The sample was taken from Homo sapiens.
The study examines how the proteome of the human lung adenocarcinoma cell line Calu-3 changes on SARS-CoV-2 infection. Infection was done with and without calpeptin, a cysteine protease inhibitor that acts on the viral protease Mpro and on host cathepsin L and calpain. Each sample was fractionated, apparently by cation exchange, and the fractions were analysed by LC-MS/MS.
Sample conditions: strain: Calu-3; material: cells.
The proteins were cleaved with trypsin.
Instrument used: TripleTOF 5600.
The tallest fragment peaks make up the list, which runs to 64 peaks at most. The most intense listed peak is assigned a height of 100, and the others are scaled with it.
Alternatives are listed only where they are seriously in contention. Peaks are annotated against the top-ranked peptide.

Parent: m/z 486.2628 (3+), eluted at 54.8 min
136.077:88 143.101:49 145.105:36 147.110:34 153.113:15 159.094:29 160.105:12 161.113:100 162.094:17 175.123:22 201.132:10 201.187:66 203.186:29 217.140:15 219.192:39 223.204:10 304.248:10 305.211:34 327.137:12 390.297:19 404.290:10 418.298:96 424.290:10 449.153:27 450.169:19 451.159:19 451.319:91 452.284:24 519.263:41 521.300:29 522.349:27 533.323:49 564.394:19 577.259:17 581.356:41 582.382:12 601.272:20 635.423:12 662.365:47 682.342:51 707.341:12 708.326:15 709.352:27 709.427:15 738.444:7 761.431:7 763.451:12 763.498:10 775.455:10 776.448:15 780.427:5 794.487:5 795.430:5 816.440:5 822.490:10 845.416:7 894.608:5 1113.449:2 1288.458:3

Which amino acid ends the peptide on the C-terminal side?
Arginine [R].

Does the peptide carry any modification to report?
Yes, as follows: an iTRAQ 8-plex tag on the N-terminus.

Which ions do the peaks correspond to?
519.263 y4+, 682.342 y5+ +Y, 795.430 y6+ +L, 418.298 b1+ +[iTRAQ8plex]-L, 533.323 b2+ +D, 662.365 b3+ +E, 775.455 b4+ +L, 390.297 a1+, 136.077 immonium Y, 159.094 immonium W, 305.211 intact tag

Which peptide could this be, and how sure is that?
[iTRAQ8plex]-LDELYGTWR - confident, 99%

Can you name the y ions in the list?
y4, y5 and y6.

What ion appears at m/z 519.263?
It is y4+ at m/z 519.263: the last 4 residues (GTWR), charge 1+.